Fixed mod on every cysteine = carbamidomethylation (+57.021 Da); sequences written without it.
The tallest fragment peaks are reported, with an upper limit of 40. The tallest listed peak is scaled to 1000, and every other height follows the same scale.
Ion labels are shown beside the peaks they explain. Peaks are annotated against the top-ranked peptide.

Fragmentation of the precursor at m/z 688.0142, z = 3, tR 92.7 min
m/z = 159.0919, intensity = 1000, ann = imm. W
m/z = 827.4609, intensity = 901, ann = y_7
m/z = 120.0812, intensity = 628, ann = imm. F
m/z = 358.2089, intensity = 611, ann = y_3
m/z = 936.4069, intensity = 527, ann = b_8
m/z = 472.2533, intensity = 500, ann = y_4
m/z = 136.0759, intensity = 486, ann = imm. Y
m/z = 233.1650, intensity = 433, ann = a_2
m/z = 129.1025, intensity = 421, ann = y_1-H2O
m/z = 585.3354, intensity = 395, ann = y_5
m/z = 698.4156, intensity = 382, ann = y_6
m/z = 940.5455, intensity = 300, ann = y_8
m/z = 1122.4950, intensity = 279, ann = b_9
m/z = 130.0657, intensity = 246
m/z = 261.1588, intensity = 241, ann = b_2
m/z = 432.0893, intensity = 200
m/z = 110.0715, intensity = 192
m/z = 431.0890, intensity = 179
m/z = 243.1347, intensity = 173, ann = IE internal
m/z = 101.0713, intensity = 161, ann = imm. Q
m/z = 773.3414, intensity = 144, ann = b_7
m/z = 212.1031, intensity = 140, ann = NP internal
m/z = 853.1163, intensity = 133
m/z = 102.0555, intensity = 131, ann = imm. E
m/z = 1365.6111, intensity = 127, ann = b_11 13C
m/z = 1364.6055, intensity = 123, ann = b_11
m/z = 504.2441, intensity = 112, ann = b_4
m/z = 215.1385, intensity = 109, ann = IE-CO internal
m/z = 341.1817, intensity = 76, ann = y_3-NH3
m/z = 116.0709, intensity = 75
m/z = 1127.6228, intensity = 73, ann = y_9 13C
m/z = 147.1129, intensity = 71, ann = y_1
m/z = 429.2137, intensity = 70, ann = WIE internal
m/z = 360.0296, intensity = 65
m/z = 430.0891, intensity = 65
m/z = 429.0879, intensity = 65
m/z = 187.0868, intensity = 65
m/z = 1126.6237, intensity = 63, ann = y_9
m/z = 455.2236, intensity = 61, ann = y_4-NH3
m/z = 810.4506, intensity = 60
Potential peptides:
1) FIQDPDGYWIEILNPNK (confident)
Mods: none | Molecular formula: C97H140N22O28 | Monoisotopic mass: 2061.0207 Da | Share of listed intensity explained: 87% | Bond coverage: 11 of 16 | Taxon: Homo sapiens | Observed mass: 2061.021 Da

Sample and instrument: Sampled organism(s): Homo sapiens. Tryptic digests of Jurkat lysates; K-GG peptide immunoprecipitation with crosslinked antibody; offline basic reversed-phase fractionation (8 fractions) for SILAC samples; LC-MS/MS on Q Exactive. Recorded for this sample: extract: K-GG peptide immunoprecipitation; treatment: none. The technique used to fragment the peptides was HCD.